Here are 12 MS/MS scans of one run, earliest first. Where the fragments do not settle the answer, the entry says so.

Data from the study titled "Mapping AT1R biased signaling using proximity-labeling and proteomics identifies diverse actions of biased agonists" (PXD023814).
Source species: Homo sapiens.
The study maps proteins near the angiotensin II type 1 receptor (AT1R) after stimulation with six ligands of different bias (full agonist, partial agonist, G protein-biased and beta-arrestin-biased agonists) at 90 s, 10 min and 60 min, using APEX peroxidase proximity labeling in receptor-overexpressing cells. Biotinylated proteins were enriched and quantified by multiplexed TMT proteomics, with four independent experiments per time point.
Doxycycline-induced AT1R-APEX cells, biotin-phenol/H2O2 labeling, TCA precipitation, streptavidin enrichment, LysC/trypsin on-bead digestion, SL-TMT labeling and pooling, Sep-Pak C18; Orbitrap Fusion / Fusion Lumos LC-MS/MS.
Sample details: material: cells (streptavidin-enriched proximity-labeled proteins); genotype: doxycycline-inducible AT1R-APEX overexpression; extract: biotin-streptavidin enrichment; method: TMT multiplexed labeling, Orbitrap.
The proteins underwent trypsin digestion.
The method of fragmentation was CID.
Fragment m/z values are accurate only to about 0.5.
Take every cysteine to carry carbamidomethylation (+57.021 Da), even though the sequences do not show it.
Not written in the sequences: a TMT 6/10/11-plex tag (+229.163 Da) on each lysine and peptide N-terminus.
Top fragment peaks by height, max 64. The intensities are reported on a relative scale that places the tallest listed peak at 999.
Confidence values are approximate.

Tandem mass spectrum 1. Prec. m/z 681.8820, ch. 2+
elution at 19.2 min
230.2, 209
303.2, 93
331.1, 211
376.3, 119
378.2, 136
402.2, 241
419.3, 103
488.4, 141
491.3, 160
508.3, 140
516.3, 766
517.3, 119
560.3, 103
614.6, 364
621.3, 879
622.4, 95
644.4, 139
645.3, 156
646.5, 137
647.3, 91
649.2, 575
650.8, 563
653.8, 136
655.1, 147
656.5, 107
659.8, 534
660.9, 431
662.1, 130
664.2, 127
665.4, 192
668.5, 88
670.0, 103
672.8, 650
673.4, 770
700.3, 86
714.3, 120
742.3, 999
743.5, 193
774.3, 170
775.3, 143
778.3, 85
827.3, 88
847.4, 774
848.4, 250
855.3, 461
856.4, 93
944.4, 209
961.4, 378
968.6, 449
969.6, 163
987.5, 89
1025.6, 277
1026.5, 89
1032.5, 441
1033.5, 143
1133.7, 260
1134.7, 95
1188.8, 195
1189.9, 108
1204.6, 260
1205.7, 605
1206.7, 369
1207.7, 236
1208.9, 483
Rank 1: TANPEILGYR (firm)
Modifications: only the fixed ones
From protein: Kin of IRRE-like protein 1 (KIRREL1, Q96J84)
Protein's organism: Homo sapiens
Specificity: one end was not made by the enzyme
Stretches of unproven order: P4-E5, Y9-R10
Ion assignments: 303.2 a1, 331.1 b1, 402.2 b2, 488.4 a3, 508.3 y4, 516.3 b3, 517.3 b3 isotope, 621.3 y5, 622.4 y5 isotope, 672.8 prec-H2O++, 742.3 b5, 743.5 b5 isotope, 847.4 y7, 848.4 y7 isotope, 855.3 b6, 856.4 b6 isotope, 944.4 y8-NH3, 961.4 y8, 968.6 b7, 969.6 b7 isotope, 1025.6 b8, 1026.5 b8 isotope, 1032.5 y9, 1033.5 y9 isotope

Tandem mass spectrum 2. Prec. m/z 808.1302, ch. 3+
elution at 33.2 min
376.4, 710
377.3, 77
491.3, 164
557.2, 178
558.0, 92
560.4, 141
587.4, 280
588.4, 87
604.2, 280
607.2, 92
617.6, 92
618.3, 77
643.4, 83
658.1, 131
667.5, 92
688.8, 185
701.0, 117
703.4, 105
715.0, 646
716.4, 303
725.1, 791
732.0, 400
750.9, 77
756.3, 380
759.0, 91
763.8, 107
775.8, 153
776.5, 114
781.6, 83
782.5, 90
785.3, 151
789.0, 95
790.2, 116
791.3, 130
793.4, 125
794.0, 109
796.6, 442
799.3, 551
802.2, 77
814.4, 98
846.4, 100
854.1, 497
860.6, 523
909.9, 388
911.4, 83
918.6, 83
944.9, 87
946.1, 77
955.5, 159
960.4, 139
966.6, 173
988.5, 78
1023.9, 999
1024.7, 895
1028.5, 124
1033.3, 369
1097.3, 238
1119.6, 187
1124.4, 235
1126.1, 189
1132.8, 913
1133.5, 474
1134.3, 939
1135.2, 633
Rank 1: no reliable match

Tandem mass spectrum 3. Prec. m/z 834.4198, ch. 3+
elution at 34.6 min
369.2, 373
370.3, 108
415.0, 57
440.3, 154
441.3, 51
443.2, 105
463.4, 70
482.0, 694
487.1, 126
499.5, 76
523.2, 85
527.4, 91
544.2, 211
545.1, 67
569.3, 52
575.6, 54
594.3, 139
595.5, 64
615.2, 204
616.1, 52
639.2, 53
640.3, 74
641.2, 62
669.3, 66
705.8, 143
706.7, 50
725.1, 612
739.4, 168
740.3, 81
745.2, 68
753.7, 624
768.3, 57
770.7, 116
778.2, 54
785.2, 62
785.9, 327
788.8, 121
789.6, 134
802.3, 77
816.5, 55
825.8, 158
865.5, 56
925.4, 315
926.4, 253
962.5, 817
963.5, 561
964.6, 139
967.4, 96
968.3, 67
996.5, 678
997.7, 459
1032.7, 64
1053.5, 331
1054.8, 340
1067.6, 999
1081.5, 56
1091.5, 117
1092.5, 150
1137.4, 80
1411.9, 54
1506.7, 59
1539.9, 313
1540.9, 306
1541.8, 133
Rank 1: AAAPQAWAGPMEEPPQAQ[Deamidated]APPR (fair) or AAAPQAWAGPMEEPPQ[Deamidated]AQAPPR (speculative)
Positional isomers that this scan does not fully resolve.
From protein: Drebrin (DBN1, Q16643)
Protein's organism: Homo sapiens
Ion assignments (top candidate): 369.2 y3, 370.3 y3 isotope, 440.3 y4, 441.3 y4 isotope, 443.2 b3, 482.0 y9++, 527.4 b9++, 569.3 y5, 640.3 y6, 705.8 b12++, 725.1 y13++, 739.4 b6, 740.3 b6 isotope, 753.7 y14++, 768.3 y7, 770.7 b13++, 788.8 y15++, 865.5 y8, 925.4 b7, 962.5 y9, 963.5 y9 isotope, 967.4 b17++, 996.5 b8, 997.7 b8 isotope, 1053.5 b9, 1091.5 y10, 1092.5 y21-NH3++ or y21-H2O++, 1539.9 b13, 1540.9 b13 isotope

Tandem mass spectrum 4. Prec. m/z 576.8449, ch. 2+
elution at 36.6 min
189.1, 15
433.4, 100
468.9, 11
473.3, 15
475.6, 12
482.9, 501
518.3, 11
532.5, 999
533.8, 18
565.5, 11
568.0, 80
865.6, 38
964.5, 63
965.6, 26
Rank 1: LPQPEAVVA (good)
Modifications: only the fixed ones
From protein: Protein scribble homolog (SCRIB, Q14160)
Protein's organism: Homo sapiens
Specificity: one end was not made by the enzyme
Stretches of unproven order: L1-A6, V8-A9
Ion assignments: 189.1 y2, 568.0 prec-H2O++, 865.6 b6, 964.5 b7, 965.6 b7 isotope

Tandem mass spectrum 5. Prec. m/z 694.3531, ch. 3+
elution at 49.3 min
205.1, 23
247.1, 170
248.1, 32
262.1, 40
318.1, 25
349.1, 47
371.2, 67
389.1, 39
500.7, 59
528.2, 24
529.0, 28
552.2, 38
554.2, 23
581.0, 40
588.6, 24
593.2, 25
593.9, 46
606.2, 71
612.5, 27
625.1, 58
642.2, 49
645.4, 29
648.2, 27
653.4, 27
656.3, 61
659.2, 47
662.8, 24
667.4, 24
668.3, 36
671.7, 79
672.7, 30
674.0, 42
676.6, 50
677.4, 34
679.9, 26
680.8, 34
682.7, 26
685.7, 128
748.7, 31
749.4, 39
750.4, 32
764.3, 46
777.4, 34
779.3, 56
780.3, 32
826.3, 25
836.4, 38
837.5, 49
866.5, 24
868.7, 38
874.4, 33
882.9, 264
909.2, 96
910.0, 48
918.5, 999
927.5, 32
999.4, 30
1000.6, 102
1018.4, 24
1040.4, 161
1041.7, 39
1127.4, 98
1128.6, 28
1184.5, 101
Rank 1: YLSSVSSQETQGGPLAPM (good)
Modifications: only the fixed ones
From protein: Methylcrotonoyl-CoA carboxylase subunit alpha, mitochondrial (MCCC1, Q96RQ3)
Protein's organism: Homo sapiens
Specificity: one end was not made by the enzyme
Stretches of unproven order: Y1-S3, S4-S6, S7-Q8, E9-Q11, P14-L15, P17-M18
Ion assignments: 247.1 y2, 318.1 y3, 528.2 y5, 593.2 b3, 642.2 y7, 866.5 b6, 882.9 b15++, 909.2 b16-H2O++, 1000.6 y10

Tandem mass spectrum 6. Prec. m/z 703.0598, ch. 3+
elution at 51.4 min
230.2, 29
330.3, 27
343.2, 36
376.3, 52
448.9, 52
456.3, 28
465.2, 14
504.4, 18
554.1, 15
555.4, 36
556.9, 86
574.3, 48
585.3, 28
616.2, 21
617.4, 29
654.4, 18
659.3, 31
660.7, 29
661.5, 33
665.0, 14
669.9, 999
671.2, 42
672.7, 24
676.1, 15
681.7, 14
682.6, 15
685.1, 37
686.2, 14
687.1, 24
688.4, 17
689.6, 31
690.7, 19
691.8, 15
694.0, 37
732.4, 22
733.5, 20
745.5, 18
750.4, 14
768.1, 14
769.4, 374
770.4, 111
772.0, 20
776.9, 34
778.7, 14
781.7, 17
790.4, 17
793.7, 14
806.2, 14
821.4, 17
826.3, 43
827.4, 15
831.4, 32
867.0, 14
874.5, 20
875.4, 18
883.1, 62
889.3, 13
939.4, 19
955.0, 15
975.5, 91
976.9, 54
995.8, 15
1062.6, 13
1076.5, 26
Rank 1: LLVVDPETDEQLQK with a sodium ion in place of a proton (+21.982 Da); the site is not settled (good)
From protein: Na(+)/H(+) exchange regulatory cofactor NHE-RF1 (NHERF1, O14745)
Protein's organism: Homo sapiens
Ion assignments: 343.2 b1, 376.3 y1, 456.3 b2, 555.4 b3, 556.9 y7++, 617.4 y3, 669.9 y9++, 769.4 b5, 770.4 b5 isotope, 776.9 y11++, 874.5 y5, 883.1 y13++

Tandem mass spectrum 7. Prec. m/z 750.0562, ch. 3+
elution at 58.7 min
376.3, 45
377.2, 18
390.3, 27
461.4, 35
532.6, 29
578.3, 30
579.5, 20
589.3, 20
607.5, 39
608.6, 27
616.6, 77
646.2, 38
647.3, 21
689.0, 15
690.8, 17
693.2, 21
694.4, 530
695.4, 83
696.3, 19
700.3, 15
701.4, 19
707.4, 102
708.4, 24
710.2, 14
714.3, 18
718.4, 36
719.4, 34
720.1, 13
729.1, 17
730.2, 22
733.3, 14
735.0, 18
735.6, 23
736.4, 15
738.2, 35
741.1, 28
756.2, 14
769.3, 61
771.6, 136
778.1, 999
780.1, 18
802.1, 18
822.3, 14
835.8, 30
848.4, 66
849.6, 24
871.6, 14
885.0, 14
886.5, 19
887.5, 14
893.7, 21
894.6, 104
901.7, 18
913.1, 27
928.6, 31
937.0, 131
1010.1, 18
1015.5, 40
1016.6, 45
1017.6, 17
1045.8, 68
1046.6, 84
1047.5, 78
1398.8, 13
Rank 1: YSVDPSIVNISDEMAK plus a sodium ion in place of a proton (+21.982 Da), site not determined (good)
Ion assignments: 376.3 y1, 578.3 y3, 694.4 b4, 695.4 b4 isotope, 707.4 y4, 708.4 y4 isotope, 771.6 b12++, 778.1 y12++, 937.0 b15++

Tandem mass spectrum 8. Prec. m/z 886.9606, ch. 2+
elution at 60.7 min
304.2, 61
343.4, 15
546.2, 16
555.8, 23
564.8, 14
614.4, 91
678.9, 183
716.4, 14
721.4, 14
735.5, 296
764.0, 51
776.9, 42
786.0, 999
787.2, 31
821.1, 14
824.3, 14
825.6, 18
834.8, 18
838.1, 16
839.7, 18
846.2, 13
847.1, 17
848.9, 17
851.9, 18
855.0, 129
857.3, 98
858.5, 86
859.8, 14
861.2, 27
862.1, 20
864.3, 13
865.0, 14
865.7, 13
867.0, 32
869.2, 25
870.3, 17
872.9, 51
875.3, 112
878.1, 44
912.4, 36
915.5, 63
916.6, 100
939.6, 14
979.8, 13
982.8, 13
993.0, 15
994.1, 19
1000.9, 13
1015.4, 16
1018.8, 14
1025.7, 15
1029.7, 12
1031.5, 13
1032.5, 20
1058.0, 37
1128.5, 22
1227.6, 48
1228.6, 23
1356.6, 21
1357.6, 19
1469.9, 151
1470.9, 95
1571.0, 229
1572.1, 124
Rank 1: FVSSYVSEVEITPS (good)
Modifications: only the fixed ones
From protein: Biotin--protein ligase (HLCS, P50747)
Protein's organism: Homo sapiens
Specificity: one end was not made by the enzyme
Stretches of unproven order: F1-V6, S7-E8, P13-S14
Ion assignments: 304.2 y3, 878.1 prec-H2O++, 912.4 b6, 1128.5 b8, 1227.6 b9, 1228.6 b9 isotope, 1356.6 b10, 1357.6 b10 isotope, 1469.9 b11, 1470.9 b11 isotope, 1571.0 b12, 1572.1 b12 isotope

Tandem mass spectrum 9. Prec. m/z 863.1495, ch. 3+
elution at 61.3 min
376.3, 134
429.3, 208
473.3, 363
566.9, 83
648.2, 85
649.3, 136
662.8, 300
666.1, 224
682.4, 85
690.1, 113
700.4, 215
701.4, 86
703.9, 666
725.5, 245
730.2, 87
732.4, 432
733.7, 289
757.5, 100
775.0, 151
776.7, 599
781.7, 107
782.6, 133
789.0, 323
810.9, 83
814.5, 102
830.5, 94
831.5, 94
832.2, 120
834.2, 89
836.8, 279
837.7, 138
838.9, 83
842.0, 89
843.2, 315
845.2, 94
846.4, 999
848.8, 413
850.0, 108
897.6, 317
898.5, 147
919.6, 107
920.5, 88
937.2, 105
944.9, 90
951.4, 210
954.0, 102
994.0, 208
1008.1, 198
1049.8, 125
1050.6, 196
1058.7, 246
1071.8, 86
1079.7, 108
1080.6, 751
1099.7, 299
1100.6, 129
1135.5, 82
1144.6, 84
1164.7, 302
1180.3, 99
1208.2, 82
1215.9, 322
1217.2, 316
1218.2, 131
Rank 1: unknown

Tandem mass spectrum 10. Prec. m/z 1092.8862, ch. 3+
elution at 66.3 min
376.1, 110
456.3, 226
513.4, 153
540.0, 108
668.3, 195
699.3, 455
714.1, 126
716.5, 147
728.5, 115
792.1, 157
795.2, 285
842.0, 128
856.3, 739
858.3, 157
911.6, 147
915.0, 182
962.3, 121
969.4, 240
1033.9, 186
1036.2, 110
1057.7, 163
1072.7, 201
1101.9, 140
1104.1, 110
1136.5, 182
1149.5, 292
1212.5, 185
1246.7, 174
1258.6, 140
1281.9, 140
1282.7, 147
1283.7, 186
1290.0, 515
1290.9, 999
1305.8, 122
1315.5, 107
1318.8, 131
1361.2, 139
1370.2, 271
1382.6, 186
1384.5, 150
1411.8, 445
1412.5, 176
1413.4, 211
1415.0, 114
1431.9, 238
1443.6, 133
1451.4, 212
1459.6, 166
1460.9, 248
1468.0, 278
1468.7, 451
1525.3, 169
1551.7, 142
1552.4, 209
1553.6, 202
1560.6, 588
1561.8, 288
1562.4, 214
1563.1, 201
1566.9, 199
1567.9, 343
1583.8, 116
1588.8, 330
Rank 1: no confident match

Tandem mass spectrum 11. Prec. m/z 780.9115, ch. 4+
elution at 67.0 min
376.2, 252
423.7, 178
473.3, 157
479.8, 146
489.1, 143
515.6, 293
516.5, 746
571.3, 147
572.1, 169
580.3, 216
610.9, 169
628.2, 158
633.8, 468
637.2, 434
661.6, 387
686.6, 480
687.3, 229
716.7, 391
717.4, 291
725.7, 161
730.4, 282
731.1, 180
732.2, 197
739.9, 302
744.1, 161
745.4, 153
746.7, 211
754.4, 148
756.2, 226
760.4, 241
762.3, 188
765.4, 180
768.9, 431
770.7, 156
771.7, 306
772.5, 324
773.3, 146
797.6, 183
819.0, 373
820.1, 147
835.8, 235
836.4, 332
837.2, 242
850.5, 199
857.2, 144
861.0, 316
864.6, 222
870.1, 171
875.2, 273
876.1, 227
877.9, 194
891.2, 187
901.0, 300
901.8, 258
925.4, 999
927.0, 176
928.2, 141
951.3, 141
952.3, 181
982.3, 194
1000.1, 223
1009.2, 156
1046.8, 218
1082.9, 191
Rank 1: TGIDNPMFDTEEGIVLESPHYAVK (good)
Modifications: only the fixed ones
From protein: Protein PALS1 (PALS1, Q8N3R9)
Protein's organism: Homo sapiens
Stretches of unproven order: T1-N5, P6-D9, T10-E11, L16-V23
Ion assignments: 376.2 y1, 473.3 a3, 637.2 y9++, 686.6 y10++, 730.4 b5, 771.7 y12++, 819.0 b13++, 836.4 y13++, 925.4 b15++ or y6-H2O, 951.3 y15++

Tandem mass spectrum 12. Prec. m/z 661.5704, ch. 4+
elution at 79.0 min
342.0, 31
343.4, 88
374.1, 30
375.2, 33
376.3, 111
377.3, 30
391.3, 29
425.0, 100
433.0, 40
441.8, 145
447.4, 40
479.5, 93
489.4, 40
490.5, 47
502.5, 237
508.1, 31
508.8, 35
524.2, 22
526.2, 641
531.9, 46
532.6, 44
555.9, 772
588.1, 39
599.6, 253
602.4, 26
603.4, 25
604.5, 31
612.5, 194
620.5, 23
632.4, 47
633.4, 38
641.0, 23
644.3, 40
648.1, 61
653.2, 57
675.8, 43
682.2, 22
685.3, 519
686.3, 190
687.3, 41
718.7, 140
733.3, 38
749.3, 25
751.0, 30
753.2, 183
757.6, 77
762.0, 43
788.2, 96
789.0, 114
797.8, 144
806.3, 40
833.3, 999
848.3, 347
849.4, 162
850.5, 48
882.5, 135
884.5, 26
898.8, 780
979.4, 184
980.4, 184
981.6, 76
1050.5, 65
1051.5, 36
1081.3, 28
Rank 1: HGEEVTPEDVLSAAMYPDVFAH (firm)
Modifications: only the fixed ones
From protein: Pyruvate carboxylase, mitochondrial (PC, P11498)
Protein's organism: Homo sapiens
Specificity: one end was not made by the enzyme
Stretches of unproven order: H1-T6, P7-D9, V10-L11, A14-M15, P17-V19, F20-H22
Ion assignments: 343.4 y6++, 374.1 y3, 425.0 y7++, 441.8 b6++, 526.2 y9++, 612.5 b9++, 685.3 y6, 686.3 y6 isotope, 718.7 b11++, 762.0 b12++, 797.8 b13++, 833.3 y15++ or b14++, 848.3 y7, 849.4 y7 isotope, 882.5 b6, 898.8 b15++, 979.4 y8 or b7, 980.4 b16++, 1050.5 y9, 1051.5 y9 isotope